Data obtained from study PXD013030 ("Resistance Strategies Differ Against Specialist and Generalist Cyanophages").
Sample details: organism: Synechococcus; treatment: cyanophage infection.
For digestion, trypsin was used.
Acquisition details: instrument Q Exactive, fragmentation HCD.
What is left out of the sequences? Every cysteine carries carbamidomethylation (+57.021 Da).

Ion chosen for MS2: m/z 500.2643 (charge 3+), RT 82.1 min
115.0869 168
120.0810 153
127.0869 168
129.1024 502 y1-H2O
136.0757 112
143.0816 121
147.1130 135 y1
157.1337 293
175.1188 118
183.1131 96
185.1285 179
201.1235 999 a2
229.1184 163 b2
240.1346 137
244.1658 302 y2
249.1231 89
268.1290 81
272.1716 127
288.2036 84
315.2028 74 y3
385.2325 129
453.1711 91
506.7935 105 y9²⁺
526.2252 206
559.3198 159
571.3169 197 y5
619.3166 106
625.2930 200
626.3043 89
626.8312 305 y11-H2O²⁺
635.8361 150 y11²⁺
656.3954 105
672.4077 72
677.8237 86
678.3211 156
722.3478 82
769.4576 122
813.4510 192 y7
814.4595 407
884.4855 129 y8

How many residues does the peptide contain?
Residue count: 13.

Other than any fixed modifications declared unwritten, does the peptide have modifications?
No, nothing to report.

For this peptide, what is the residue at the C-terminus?
The residue is lysine (K).

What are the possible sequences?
{"DLEEKAEIQQAPK": "near certain, 99%"}

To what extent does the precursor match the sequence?
From the calculated m/z, 500.2631, an error of +2.4 ppm follows.